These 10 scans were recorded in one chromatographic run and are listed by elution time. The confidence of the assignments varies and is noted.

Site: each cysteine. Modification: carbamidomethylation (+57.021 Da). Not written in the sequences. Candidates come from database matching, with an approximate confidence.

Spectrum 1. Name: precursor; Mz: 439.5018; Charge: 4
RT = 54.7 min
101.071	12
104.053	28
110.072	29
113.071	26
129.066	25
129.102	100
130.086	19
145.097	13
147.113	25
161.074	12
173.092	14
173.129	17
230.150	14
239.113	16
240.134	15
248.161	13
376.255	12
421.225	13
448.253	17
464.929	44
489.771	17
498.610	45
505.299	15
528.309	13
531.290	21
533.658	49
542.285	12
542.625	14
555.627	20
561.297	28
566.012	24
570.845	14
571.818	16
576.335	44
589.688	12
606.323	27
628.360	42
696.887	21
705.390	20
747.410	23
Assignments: 147.113 is y(1), 248.161 is y(2), 376.255 is y(3), 505.299 is y(4), 576.335 is y(5), 230.150 is b(2), 489.771 is b(10)(2+), 129.102 is y(1)-18, 130.086 is y(1)-17, 531.290 is b(11)-18(2+), 110.072 is imm. H
Proposed sequence: TKEGVVHGVATVAEKTK selected as M+1 (confidence 0.90)

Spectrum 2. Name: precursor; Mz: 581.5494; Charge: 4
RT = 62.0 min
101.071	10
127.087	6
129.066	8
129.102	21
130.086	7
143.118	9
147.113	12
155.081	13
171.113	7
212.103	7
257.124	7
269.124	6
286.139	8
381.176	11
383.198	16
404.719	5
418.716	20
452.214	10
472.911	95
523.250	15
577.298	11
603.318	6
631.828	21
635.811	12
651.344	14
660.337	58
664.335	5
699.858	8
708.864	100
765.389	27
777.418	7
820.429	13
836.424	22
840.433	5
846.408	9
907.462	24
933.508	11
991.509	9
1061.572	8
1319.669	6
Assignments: 147.113 is y(1), 577.298 is y(5), 820.429 is y(7), 933.508 is y(8), 1061.572 is y(10), 603.318 is y(12)(2+), 631.828 is y(13)(2+), 1319.669 is y(14), 660.337 is y(14)(2+), 708.864 is y(15)(2+), 472.911 is y(15)(3+), 129.066 is b(2), 257.124 is b(3), 765.389 is b(8), 383.198 is b(8)(2+), 836.424 is b(9), 418.716 is b(9)(2+), 907.462 is b(10), 129.102 is y(1)-18, 130.086 is y(1)-17, 699.858 is y(15)-18(2+), 101.071 is a(2), 127.087 is internal PG-28, 155.081 is internal PG, 212.103 is internal PGG, 269.124 is internal PGGG, 381.176 is internal PPAD, 452.214 is internal PPADA, 523.250 is internal PPADAA
Proposed sequence: AGQKPPADAAPGGGSGALSRPGFEK (confidence 0.99)

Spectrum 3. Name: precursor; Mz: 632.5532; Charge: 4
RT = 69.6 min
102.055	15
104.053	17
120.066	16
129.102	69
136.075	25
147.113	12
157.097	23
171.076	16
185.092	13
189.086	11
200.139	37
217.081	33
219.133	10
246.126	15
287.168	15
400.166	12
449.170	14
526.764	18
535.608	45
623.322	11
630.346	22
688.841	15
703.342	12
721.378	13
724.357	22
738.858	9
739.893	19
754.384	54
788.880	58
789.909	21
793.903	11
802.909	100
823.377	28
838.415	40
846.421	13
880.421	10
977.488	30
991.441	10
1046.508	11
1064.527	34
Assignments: 147.113 is y(1), 630.346 is y(5), 287.168 is y(7)(3+), 754.384 is y(13)(2+), 802.909 is y(14)(2+), 535.608 is y(14)(3+), 846.421 is y(15)(2+), 217.081 is b(2), 449.170 is b(4), 129.102 is y(1)-18, 793.903 is y(14)-18(2+), 189.086 is a(2), 102.055 is imm. E, 104.053 is imm. M, 136.075 is imm. Y
Proposed sequence: TDMTPSTTSPPSYDSVTKPEKEK selected as M+1 (confidence 0.90)

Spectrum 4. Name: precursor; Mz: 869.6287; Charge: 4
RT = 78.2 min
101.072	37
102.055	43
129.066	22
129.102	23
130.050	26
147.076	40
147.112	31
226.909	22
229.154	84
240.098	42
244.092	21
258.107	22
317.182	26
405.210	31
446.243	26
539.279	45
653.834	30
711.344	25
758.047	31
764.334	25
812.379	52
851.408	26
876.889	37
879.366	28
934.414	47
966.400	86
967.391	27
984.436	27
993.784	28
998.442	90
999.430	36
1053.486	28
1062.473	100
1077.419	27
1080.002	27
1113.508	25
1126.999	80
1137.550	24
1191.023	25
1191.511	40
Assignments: 147.112 is y(1), 405.210 is y(4), 764.334 is y(7), 879.366 is y(8), 966.400 is y(9), 446.243 is b(8)(2+), 539.279 is b(9)(2+), 653.834 is b(11)(2+), 711.344 is b(12)(2+), 812.379 is b(14)(2+), 876.889 is b(15)(2+), 998.442 is b(17)(2+), 1062.473 is b(18)(2+), 1126.999 is b(19)(2+), 1191.023 is b(20)(2+), 129.102 is y(1)-18, 1077.419 is y(10)-17, 240.098 is internal EQ-18, 244.092 is internal QD, 258.107 is internal EQ, 101.072 is imm. Q, 102.055 is imm. E
Proposed sequence: RRSTGVSFWTQDSDENEQEQQSDTEEGSNK selected as M+1 (confidence 0.98)

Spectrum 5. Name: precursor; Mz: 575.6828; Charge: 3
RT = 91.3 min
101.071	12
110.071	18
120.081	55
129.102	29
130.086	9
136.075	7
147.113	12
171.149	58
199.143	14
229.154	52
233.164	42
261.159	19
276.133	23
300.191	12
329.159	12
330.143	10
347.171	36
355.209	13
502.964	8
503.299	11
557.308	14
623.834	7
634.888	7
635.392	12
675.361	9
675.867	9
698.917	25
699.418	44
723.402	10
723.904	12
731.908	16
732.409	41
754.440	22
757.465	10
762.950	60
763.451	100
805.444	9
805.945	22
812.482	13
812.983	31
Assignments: 147.113 is y(1), 757.465 is y(7), 634.888 is y(11)(2+), 698.917 is y(12)(2+), 762.950 is y(13)(2+), 812.482 is y(14)(2+), 199.143 is b(2), 129.102 is y(1)-18, 130.086 is y(1)-17, 229.154 is y(2)-17, 754.440 is y(13)-17(2+), 171.149 is a(2), 101.071 is imm. Q, 635.392 is y(11)(2+)+i, 699.418 is y(12)(2+)+i, 763.451 is y(13)(2+)+i, 812.983 is y(14)(2+)+i
Proposed sequence: VVQQLRLEAGLNRVK selected as M+2 (confidence 0.90)

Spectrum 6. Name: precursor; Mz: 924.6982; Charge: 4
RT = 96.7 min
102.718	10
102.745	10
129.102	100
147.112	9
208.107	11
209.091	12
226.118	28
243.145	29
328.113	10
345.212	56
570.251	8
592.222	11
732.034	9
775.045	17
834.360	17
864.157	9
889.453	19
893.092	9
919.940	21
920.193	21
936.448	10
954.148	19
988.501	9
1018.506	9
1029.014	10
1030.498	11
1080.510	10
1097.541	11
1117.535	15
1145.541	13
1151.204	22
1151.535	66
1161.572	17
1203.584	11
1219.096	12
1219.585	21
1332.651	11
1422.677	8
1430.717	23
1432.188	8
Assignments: 147.112 is y(1), 345.212 is y(3), 889.453 is y(8), 1018.506 is y(9), 1203.584 is y(11), 1430.717 is y(13), 1029.014 is y(19)(2+), 1097.541 is y(20)(2+), 732.034 is y(20)(3+), 1161.572 is y(22)(2+), 1219.096 is y(23)(2+), 1332.651 is y(25)(2+), 954.148 is y(27)(3+), 1080.510 is y(30)(3+), 1151.204 is y(32)(3+), 243.145 is b(2), 570.251 is b(5), 834.360 is b(7), 1030.498 is b(9), 129.102 is y(1)-18, 226.118 is b(2)-17, 919.940 is prec-17(4+), 328.113 is internal PDD, 592.222 is internal PDDYT, 920.193 is prec-17(4+)+i, 1151.535 is y(32)(3+)+i
Proposed sequence: KNPDDYTPVNIDGAHAQRVGDVQGQESESQLPTK selected as M+2 (confidence 0.90)

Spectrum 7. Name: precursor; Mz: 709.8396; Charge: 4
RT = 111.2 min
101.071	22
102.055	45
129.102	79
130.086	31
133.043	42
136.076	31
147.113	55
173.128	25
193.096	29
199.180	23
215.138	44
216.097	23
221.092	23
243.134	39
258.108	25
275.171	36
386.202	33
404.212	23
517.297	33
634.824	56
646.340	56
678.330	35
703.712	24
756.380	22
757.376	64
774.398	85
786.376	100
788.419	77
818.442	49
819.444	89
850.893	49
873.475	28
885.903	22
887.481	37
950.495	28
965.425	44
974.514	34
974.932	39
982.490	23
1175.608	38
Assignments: 147.113 is y(1), 275.171 is y(2), 404.212 is y(3), 517.297 is y(4), 646.340 is y(5), 774.398 is y(6), 887.481 is y(7), 974.514 is y(8), 634.824 is b(12)(2+), 786.376 is b(15)(2+), 850.893 is b(16)(2+), 129.102 is y(1)-18, 130.086 is y(1)-17, 386.202 is y(3)-18, 756.380 is y(6)-18, 757.376 is y(6)-17, 965.425 is b(18)-18(2+), 215.138 is internal EL-28, 243.134 is internal EL, 258.108 is internal QE, 101.071 is imm. Q, 102.055 is imm. E, 133.043 is imm. C(cam)
Proposed sequence: ADKGPSCVRSPISTDECSIQELEQK selected as M+2 (confidence 0.99)

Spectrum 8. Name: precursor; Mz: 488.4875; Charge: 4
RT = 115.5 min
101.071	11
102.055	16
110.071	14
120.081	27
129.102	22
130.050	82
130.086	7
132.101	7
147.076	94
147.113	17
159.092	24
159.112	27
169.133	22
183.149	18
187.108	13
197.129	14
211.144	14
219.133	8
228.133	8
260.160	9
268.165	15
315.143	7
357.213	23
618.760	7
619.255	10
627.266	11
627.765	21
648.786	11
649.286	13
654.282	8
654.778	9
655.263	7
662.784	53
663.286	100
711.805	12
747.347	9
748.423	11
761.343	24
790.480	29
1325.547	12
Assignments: 147.076 is y(1), 260.160 is y(2), 357.213 is y(3), 315.143 is b(2), 627.765 is b(10)(2+), 1325.547 is b(11), 663.286 is b(11)(2+), 711.805 is b(12)(2+), 761.343 is b(13)(2+), 130.050 is y(1)-17, 618.760 is b(10)-18(2+), 169.133 is internal PV-28, 183.149 is internal PL-28, 197.129 is internal PV, 211.144 is internal PL, 268.165 is internal APV, 101.071 is imm. Q, 110.071 is imm. H, 120.081 is imm. F, 159.092 is imm. W
Proposed sequence: WQN(deam)VHFHCSGAPVAPLQ selected as M+2 (confidence 0.65); WQNVHFHCSGAPVAPLQ selected as M+3 (confidence 0.20)

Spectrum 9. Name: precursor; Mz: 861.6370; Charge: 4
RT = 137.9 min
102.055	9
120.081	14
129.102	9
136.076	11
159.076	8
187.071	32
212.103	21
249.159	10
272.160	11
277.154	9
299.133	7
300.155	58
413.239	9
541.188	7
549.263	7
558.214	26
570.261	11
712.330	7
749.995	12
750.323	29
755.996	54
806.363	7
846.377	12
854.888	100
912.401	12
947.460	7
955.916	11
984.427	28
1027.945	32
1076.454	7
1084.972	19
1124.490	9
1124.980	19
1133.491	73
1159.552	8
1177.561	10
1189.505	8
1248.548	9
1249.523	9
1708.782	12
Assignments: 549.263 is y(5), 712.330 is y(6), 806.363 is y(14)(2+), 1708.782 is y(15), 854.888 is y(15)(2+), 570.261 is y(15)(3+), 912.401 is y(16)(2+), 955.916 is y(17)(2+), 984.427 is y(18)(2+), 1027.945 is y(19)(2+), 1084.972 is y(20)(2+), 1133.491 is y(21)(2+), 755.996 is y(21)(3+), 1248.548 is y(23)(2+), 187.071 is b(2), 300.155 is b(3), 413.239 is b(4), 947.460 is b(9), 1177.561 is b(11), 129.102 is y(1)-18, 846.377 is y(15)-17(2+), 1076.454 is y(20)-17(2+), 1124.490 is y(21)-18(2+), 1124.980 is y(21)-17(2+), 1189.505 is y(22)-17(2+), 1159.552 is b(11)-18, 159.076 is a(2), 272.160 is a(3), 212.103 is internal PN, 299.133 is internal PNS, 558.214 is internal PNSGSD, 102.055 is imm. E, 120.081 is imm. F, 136.076 is imm. Y
Proposed sequence: GELLGCFGLTEPNSGSDPSSMETRAHYNSSNK selected as M+1 (confidence 0.90)

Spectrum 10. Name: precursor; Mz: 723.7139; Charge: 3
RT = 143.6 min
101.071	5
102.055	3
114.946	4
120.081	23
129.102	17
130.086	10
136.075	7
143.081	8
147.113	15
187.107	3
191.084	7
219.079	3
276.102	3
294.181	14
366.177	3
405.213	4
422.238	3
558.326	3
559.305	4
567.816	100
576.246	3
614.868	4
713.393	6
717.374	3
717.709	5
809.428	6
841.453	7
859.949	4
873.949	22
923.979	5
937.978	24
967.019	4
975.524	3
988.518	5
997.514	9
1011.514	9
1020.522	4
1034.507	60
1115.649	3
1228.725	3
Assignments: 147.113 is y(1), 294.181 is y(2), 422.238 is y(3), 567.816 is y(10)(2+), 975.524 is y(18)(2+), 219.079 is b(2), 276.102 is b(3), 1034.507 is b(10), 717.374 is b(14)(2+), 809.428 is b(16)(2+), 873.949 is b(17)(2+), 937.978 is b(18)(2+), 1011.514 is b(19)(2+), 129.102 is y(1)-18, 130.086 is y(1)-17, 405.213 is y(3)-17, 559.305 is y(10)-17(2+), 967.019 is y(18)-17(2+), 191.084 is a(2), 717.709 is prec-17(3+), 143.081 is internal AA, 101.071 is imm. Q, 102.055 is imm. E, 120.081 is imm. F
Proposed sequence: SMGAIVRGFDTRAAALEQFK selected as M+1 (confidence 0.90)

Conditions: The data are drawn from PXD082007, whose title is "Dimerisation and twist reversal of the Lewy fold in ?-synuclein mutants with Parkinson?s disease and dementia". Sampled organism(s): Homo sapiens. The sample: material: brain; extract: sarkosyl-insoluble fraction; method: label-free LC-MS/MS, Q Exactive Plus. Digestion enzyme: trypsin. Fragmentation | HCD.